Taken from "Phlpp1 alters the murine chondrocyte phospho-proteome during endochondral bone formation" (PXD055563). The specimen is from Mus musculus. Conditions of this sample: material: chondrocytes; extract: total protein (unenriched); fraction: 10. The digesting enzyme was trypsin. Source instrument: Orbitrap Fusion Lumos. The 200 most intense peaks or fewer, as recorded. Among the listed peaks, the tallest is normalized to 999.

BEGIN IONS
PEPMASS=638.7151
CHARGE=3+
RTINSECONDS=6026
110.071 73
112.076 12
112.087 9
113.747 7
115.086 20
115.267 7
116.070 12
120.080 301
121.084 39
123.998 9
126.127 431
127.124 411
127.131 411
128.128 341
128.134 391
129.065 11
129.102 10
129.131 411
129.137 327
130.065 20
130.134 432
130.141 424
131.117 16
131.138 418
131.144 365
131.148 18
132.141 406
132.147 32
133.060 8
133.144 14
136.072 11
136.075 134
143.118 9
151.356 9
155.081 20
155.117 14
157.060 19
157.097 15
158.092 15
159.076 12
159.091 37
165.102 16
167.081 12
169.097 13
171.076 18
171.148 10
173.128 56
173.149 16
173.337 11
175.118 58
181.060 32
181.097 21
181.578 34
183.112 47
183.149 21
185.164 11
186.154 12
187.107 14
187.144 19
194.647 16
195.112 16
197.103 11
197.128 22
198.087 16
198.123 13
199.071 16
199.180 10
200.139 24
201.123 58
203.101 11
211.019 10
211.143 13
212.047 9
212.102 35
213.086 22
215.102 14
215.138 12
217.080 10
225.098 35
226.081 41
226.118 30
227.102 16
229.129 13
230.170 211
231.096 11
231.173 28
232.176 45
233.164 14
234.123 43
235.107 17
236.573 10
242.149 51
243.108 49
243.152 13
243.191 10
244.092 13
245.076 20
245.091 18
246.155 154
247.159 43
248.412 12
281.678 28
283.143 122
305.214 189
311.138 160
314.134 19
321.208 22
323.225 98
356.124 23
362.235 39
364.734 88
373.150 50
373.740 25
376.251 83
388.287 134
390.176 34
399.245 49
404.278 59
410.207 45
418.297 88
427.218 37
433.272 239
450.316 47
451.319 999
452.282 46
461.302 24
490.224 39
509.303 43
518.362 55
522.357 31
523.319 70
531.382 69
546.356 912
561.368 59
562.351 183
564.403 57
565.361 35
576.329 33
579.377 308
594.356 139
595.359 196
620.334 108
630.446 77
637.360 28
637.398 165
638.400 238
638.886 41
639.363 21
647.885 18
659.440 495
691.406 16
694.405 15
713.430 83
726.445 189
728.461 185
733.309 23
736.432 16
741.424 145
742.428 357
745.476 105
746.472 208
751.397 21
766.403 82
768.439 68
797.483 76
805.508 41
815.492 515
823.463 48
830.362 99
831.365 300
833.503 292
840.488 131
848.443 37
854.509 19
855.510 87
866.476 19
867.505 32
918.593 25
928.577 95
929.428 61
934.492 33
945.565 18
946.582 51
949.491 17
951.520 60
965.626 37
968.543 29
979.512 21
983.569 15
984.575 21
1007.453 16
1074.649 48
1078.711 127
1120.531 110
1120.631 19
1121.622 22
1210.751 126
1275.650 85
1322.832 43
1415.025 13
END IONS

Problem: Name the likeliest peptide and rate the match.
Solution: (+304.21)-GALLSSIQNFQK(+304.21) (very strong)

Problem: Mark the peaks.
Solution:
120.080  immonium F
121.084  immonium F M+1
126.127  reporter
127.124  reporter
127.131  reporter
128.128  reporter
128.134  reporter
129.131  reporter
129.137  reporter
130.134  reporter
130.141  reporter
131.138  reporter
131.144  reporter
131.148  reporter
132.141  reporter
132.147  reporter
133.144  reporter
173.128  internal LS-CO
183.112  internal LS-H2O
201.123  internal LS
242.149  internal IQ
243.108  internal QN
243.152  internal IQ M+1
281.678  y2-NH3++
305.214  intact tag
362.235  b1
390.176  internal QNF
433.272  b2
451.319  y1
518.362  a3
546.356  b3
561.368  y2-H2O
562.351  y2-NH3
579.377  y2
659.440  b4
726.445  y3
728.461  b5-H2O
746.472  b5
768.439  y11-NH3++
805.508  a6
815.492  b6-H2O
823.463  y4-NH3
833.503  b6
840.488  y4
918.593  a7
928.577  b7-H2O
946.582  b7
951.520  y5-NH3
968.543  y5
1074.649  b8

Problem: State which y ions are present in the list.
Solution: y1, y2, y3, y4 and y5.

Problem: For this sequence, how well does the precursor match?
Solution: Using the theoretical m/z of 638.7150, one obtains an error of +0.2 ppm.